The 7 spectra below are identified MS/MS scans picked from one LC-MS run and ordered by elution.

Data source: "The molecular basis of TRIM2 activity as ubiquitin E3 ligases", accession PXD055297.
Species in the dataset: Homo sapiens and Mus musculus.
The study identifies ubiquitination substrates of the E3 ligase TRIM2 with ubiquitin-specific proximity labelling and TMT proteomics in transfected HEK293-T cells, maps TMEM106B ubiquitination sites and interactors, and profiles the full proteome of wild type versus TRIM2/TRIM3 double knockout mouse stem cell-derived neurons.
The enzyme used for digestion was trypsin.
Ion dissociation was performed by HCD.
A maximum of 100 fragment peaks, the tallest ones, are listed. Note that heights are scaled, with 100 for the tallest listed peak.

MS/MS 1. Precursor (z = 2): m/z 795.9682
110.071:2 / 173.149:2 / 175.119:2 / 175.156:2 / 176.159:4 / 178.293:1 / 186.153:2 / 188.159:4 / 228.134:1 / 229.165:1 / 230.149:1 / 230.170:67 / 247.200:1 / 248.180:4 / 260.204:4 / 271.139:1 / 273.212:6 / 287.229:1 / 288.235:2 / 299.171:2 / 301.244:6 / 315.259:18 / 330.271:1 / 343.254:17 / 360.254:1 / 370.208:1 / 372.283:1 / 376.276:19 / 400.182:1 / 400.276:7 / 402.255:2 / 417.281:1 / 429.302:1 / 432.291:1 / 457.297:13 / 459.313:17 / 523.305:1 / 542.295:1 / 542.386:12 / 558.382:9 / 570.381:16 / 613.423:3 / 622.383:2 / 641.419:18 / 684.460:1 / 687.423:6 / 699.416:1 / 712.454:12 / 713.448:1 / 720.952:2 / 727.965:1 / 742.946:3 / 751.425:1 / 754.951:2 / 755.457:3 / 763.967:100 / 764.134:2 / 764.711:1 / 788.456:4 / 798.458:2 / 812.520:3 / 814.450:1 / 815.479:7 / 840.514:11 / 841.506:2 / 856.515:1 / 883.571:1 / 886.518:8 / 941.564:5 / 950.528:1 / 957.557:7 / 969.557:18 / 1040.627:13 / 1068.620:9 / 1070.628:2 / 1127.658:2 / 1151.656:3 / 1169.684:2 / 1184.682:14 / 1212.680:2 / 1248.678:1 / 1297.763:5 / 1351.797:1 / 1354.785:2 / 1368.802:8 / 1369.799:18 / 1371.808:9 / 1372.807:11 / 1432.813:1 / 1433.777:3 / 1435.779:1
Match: [+229.1629]-IGGLAAQEVM[+15.9949]K[+229.1629]
Estimated confidence: very strong, 99%
Other candidates: none
PTMs: a TMT 6/10/11-plex tag on the N-terminus, oxidation on M10 and a TMT 6/10/11-plex tag on K11; Elemental formula: C64[13C]8H125N15[15N]2O20S
Interpreted peaks: 228.134 -> int GGL | 230.170 -> tag ion | 271.139 -> int AAQ | 299.171 -> int GGLA | 315.259 -> a1 | 343.254 -> b1 | 372.283 -> a2 | 376.276 -> y1 | 400.182 -> int AAQE | 400.276 -> b2 | 429.302 -> a3 | 457.297 -> b3 | 459.313 -> y2-CH4SO | 542.386 -> a4 | 558.382 -> y3-CH4SO | 570.381 -> b4 | 613.423 -> a5 | 622.383 -> y3 | 641.419 -> b5 | 684.460 -> a6 | 687.423 -> y4-CH4SO | 712.454 -> b6 | 751.425 -> y4 | 763.967 -> prec-CH4SO^2+ | 812.520 -> a7 | 815.479 -> y5-CH4SO | 840.514 -> b7 | 886.518 -> y6-CH4SO | 941.564 -> a8 | 957.557 -> y7-CH4SO | 969.557 -> b8 | 1040.627 -> a9 | 1068.620 -> b9 | 1127.658 -> y9-CH4SO | 1151.656 -> b10-CH4SO | 1184.682 -> y10-CH4SO | 1248.678 -> y10

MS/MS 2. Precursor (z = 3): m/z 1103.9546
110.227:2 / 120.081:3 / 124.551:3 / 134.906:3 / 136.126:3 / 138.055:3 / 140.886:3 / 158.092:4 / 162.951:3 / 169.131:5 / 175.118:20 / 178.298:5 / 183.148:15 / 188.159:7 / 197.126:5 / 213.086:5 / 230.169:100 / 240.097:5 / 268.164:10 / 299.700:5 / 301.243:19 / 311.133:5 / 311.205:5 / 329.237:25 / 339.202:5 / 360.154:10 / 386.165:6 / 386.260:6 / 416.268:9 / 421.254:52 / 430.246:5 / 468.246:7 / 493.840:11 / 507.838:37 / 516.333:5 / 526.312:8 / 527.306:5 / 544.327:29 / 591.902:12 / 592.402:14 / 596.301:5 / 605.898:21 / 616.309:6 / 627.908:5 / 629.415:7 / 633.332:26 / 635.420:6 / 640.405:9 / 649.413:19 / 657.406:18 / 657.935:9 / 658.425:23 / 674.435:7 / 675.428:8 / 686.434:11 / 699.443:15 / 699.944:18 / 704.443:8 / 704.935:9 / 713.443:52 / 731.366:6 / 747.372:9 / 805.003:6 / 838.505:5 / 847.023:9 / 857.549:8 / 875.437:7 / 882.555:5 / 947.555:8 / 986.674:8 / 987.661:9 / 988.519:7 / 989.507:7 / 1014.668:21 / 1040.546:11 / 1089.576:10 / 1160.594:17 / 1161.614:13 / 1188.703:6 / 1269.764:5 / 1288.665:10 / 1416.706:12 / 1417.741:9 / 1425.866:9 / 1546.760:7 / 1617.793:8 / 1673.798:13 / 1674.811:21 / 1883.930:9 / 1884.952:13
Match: [+229.1629]-VSQIK[+229.1629]PVSQPIGAEQQATLQNPDFVR via the M+1 peak
Estimated confidence: very strong, 98%
Other candidates: none
PTMs: a TMT 6/10/11-plex tag on the N-terminus and a TMT 6/10/11-plex tag on K5; Elemental formula: C141[13C]8H244N38[15N]2O44; Protein: Serine/threonine-protein kinase WNK3 (Wnk3, Q80XP9); Species: Mus musculus
Interpreted peaks: 120.081 -> imm. F | 158.092 -> y1-NH3 | 169.131 -> int PV-CO | 175.118 -> y1 | 197.126 -> int PV | 213.086 -> int PD | 230.169 -> tag ion | 268.164 -> int PIG | 301.243 -> a1 | 329.237 -> b1 | 339.202 -> int QPI | 360.154 -> int PDF | 386.165 -> int EQQ | 416.268 -> b2 | 421.254 -> y3 | 468.246 -> int PIGAE | 507.838 -> b5^2+ | 516.333 -> a3 | 526.312 -> b3-H2O | 527.306 -> b3-NH3 | 544.327 -> b3 | 596.301 -> int PIGAEQ | 605.898 -> b7^2+ | 616.309 -> y5-NH3 | 629.415 -> a4 | 633.332 -> y5 | 640.405 -> b8-H2O^2+ | 649.413 -> b8^2+ | 657.406 -> b4 | 686.434 -> int SQIK[+229.1629] | 704.443 -> b9-H2O^2+ | 704.935 -> b9-NH3^2+ | 713.443 -> b9^2+ | 747.372 -> y6 | 838.505 -> b12-NH3^2+ | 847.023 -> b12^2+ | 875.437 -> y7 | 882.555 -> b13^2+ | 986.674 -> a5 | 988.519 -> y8 | 1014.668 -> b5 | 1089.576 -> y9 | 1160.594 -> y10 | 1288.665 -> y11 | 1416.706 -> y12 | 1425.866 -> b9 | 1673.798 -> y15 | 1674.811 -> y15 isotope | 1883.930 -> y17

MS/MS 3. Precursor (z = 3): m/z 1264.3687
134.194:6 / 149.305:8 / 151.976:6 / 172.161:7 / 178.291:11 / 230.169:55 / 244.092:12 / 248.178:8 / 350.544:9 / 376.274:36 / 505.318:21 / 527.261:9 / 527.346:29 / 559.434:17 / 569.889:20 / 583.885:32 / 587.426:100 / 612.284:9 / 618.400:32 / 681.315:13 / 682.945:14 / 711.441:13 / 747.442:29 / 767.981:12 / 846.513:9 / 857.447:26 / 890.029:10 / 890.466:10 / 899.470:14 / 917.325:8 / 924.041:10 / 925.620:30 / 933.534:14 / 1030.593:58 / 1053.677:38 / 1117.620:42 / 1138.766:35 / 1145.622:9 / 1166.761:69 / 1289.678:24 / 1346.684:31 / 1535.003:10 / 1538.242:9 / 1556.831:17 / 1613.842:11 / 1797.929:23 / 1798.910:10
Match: [+229.1629]-K[+229.1629]PLQAGLPTGLNESQPSGPLGGDSPSVELEK[+229.1629] via the M+1 peak
Estimated confidence: strong, 95%
Other candidates: none
PTMs: a TMT 6/10/11-plex tag on the N-terminus, a TMT 6/10/11-plex tag on K1 and a TMT 6/10/11-plex tag on K31; Elemental formula: C158[13C]12H280N39[15N]3O54; Protein: Polyhomeotic-like protein 1 (Phc1, Q64028); Species: Mus musculus
Interpreted peaks: 230.169 -> tag ion | 244.092 -> int NE | 376.274 -> y1 | 505.318 -> y2 | 527.346 -> b6^2+ | 559.434 -> a1 | 583.885 -> b7^2+ | 587.426 -> b1 | 618.400 -> y3 | 682.945 -> b9^2+ | 711.441 -> b10^2+ | 747.442 -> y4 | 767.981 -> b11^2+ | 846.513 -> y5 | 890.466 -> y16-H2O^2+ | 899.470 -> y16^2+ | 924.041 -> b14-H2O^2+ | 925.620 -> b4 | 933.534 -> y6 | 1030.593 -> y7 | 1053.677 -> b6 | 1117.620 -> y8 | 1138.766 -> a7 | 1166.761 -> b7 | 1289.678 -> y10 | 1346.684 -> y11 | 1556.831 -> y13 | 1613.842 -> y14 | 1797.929 -> y16

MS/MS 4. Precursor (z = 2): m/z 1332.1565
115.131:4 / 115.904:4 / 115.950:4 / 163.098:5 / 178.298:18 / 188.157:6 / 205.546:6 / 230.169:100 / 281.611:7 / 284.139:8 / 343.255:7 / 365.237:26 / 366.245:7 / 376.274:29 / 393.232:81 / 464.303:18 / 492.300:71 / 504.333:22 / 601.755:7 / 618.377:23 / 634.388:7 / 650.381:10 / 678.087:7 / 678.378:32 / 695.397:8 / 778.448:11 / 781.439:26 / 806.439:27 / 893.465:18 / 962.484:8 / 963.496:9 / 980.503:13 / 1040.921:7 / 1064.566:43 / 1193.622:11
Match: [+229.1629]-YVWQSSPYNDEPWYNQK[+229.1629] via the M+1 peak
Estimated confidence: very strong, 99%
Other candidates: none
PTMs: a TMT 6/10/11-plex tag on the N-terminus and a TMT 6/10/11-plex tag on K17; Elemental formula: C119[13C]8H174N26[15N]2O35; Protein: Phospholipid-transporting ATPase 11C (Atp11c, Q9QZW0); Species: Mus musculus
Interpreted peaks: 230.169 -> tag ion | 284.139 -> int PW | 365.237 -> a1 | 376.274 -> y1 | 393.232 -> b1 | 464.303 -> a2 | 492.300 -> b2 | 504.333 -> y2 | 618.377 -> y3 | 650.381 -> a3 | 678.378 -> b3 | 778.448 -> a4 | 781.439 -> y4 | 806.439 -> b4 | 893.465 -> b5 | 962.484 -> b6-H2O | 980.503 -> b6 | 1064.566 -> y6 | 1193.622 -> y7

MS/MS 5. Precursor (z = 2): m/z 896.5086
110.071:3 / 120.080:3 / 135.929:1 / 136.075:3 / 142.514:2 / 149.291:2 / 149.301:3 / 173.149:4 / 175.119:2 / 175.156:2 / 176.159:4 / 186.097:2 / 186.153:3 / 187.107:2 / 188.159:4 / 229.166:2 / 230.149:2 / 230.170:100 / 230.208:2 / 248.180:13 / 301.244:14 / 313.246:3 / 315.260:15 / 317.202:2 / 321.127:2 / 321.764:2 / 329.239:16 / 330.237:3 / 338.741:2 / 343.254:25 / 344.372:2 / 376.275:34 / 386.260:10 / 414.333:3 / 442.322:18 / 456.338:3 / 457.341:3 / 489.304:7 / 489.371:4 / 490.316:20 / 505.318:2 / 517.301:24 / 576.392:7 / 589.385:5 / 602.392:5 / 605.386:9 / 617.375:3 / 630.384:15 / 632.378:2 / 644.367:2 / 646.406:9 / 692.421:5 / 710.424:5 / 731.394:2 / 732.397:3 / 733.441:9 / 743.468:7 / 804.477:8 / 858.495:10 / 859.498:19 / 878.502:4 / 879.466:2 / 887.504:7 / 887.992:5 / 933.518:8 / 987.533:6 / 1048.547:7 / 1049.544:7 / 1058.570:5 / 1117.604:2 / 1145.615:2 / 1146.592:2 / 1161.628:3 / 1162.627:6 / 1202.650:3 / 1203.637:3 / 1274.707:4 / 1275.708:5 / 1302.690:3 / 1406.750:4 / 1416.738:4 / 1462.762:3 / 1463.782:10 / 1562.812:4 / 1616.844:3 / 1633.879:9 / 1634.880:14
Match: [+229.1629]-VGMLLDEASGVNK[+229.1629] via the M+1 peak
Estimated confidence: very strong, 99%
Other candidates: none
PTMs: a TMT 6/10/11-plex tag on the N-terminus and a TMT 6/10/11-plex tag on K13; Elemental formula: C72[13C]8H137N17[15N]2O24S; Protein: Exosome complex component 10 (Exosc10, P56960); Species: Mus musculus
Interpreted peaks: 230.170 -> tag ion | 301.244 -> a1 | 329.239 -> b1 | 376.275 -> y1 | 386.260 -> b2 | 489.304 -> a3 | 490.316 -> y2 | 517.301 -> b3 | 589.385 -> y3 | 602.392 -> a4 | 630.384 -> b4 | 646.406 -> y4 | 733.441 -> y5 | 743.468 -> b5 | 804.477 -> y6 | 858.495 -> b6 | 859.498 -> b6 isotope | 887.504 -> prec-NH3^2+ | 933.518 -> y7 | 987.533 -> b7 | 1048.547 -> y8 | 1049.544 -> y8 isotope | 1058.570 -> b8 | 1145.615 -> b9 | 1161.628 -> y9 | 1162.627 -> y9 isotope | 1274.707 -> y10 | 1275.708 -> y10 isotope | 1462.762 -> y12

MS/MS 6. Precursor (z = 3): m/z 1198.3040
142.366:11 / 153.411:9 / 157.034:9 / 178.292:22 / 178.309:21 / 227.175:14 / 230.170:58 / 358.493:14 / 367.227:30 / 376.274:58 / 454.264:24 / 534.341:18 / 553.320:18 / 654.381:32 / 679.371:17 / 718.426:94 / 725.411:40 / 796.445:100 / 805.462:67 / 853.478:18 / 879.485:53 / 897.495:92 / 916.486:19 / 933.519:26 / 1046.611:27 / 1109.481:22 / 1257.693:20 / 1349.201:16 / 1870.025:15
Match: [+229.1629]-HSVTAATPPPSPTSGESGDLLSNLLQSPSSAK[+229.1629] via the M+1 peak
Estimated confidence: strong, 90%
Other candidates: none
PTMs: a TMT 6/10/11-plex tag on the N-terminus and a TMT 6/10/11-plex tag on K32; Elemental formula: C149[13C]8H257N39[15N]2O54
Interpreted peaks: 227.175 -> int LL | 230.170 -> tag ion | 367.227 -> b1 | 376.274 -> y1 | 454.264 -> b2 | 534.341 -> y3 | 553.320 -> b3 | 654.381 -> b4 | 718.426 -> y5 | 725.411 -> b5 | 796.445 -> b6 | 805.462 -> y6 | 879.485 -> b7-H2O | 897.495 -> b7 | 916.486 -> y7-NH3 | 933.519 -> y7 | 1046.611 -> y8 | 1257.693 -> b11-H2O

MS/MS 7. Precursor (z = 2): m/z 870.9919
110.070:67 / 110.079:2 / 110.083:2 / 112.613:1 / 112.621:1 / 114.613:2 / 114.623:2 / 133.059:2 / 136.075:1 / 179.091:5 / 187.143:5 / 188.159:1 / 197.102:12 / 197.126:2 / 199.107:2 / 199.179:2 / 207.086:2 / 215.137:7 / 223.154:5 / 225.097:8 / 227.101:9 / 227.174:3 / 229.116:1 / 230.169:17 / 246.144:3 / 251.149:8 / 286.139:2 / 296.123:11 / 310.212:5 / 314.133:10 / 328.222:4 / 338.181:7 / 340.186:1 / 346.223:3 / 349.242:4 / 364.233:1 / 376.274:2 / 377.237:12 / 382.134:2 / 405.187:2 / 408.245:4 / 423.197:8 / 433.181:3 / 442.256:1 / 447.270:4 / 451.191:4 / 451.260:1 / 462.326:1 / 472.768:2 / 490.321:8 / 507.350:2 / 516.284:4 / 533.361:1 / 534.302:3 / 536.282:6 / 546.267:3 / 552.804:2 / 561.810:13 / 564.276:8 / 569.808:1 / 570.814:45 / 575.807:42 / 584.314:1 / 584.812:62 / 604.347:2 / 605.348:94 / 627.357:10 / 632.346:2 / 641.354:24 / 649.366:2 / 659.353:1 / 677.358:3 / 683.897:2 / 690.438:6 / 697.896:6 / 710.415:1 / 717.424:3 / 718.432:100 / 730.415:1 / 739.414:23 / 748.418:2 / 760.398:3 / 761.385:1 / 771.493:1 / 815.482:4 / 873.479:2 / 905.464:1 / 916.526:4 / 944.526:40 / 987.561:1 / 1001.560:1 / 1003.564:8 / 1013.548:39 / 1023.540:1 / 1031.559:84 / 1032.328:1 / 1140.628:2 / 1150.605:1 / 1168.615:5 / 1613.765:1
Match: [+229.1629]-FLDIPESHLLTLN
Estimated confidence: very strong, 99%
Other candidates: none
PTMs: a TMT 6/10/11-plex tag on the N-terminus; Elemental formula: C78[13C]4H130N17[15N]O23; Protein: UDP-glucose:glycoprotein glucosyltransferase 1 (Uggt2, E9Q4X2); Species: Mus musculus
Interpreted peaks: 110.070 -> imm. H | 133.059 -> y1 | 187.143 -> int LT-CO | 197.102 -> int SH-CO | 197.126 -> int LT-H2O | 199.107 -> int PE-CO | 199.179 -> int LL-CO | 207.086 -> int SH-H2O | 215.137 -> int LT | 223.154 -> int HL-CO | 225.097 -> int SH | 227.101 -> int PE | 227.174 -> int LL | 229.116 -> y2-NH3 | 230.169 -> tag ion | 246.144 -> y2 | 251.149 -> int HL | 296.123 -> int PES-H2O | 310.212 -> int LLT-H2O | 314.133 -> int PES | 328.222 -> int LLT | 338.181 -> int SHL | 340.186 -> int IPE | 349.242 -> a1 | 364.233 -> int HLL | 377.237 -> b1 | 451.191 -> int PESH | 462.326 -> a2 | 490.321 -> b2 | 564.276 -> int PESHL | 575.807 -> b8-H2O^2+ | 584.812 -> b8^2+ | 605.348 -> b3 | 632.346 -> b9-H2O^2+ | 641.354 -> b9^2+ | 677.358 -> int PESHLL | 690.438 -> a4 | 697.896 -> b10^2+ | 710.415 -> y6 | 718.432 -> b4 | 739.414 -> b11-H2O^2+ | 748.418 -> b11^2+ | 815.482 -> b5 | 916.526 -> a6 | 944.526 -> b6 | 1003.564 -> a7 | 1013.548 -> b7-H2O | 1023.540 -> y9 | 1031.559 -> b7 | 1140.628 -> a8 | 1150.605 -> b8-H2O | 1168.615 -> b8